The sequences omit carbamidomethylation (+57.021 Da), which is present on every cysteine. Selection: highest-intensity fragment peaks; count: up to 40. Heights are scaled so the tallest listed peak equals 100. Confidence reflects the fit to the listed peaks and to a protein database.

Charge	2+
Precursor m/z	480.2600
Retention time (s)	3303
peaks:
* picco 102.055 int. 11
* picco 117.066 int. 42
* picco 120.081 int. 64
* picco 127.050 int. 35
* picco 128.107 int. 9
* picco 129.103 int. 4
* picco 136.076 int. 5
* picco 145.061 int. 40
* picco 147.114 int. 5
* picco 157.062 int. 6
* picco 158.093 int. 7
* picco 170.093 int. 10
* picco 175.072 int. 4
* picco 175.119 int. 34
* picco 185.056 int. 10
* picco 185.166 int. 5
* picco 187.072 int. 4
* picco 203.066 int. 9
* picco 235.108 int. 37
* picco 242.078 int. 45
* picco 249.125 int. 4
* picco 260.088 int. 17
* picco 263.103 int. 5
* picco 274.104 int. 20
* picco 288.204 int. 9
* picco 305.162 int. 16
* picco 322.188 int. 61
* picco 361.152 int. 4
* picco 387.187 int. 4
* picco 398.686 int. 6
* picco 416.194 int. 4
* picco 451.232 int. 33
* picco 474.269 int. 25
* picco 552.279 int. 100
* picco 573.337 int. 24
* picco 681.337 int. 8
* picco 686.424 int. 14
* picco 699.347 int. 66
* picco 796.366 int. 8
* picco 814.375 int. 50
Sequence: SGELVGELR
Confidence: high
Other contenders: none
Chemical formula: C40H70N12O15 | Precursor mass error: -3.0 ppm | Cleavages seen: 6 of 8 | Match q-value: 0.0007 | Observed mass: 958.505 Da
Ions assigned: 102.055 immonium E | 117.066 a2 | 127.050 b2-H2O | 145.061 b2 | 158.093 y1-NH3 | 175.119 y1 | 274.104 b3 | 288.204 y2 | 387.187 b4 | 474.269 y4 | 573.337 y5 | 686.424 y6
Likely co-fragmented peptide: GSDFTEFR (2+, m/z 479.72): 260.088 b3 | 322.188 y2 | 451.232 y3 | 552.279 y4 | 699.347 y5 | 814.375 y6

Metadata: Organism of origin: Bombyx mori. The digesting enzyme was trypsin. Instrument: Orbitrap Exploris 480; fragmentation: HCD.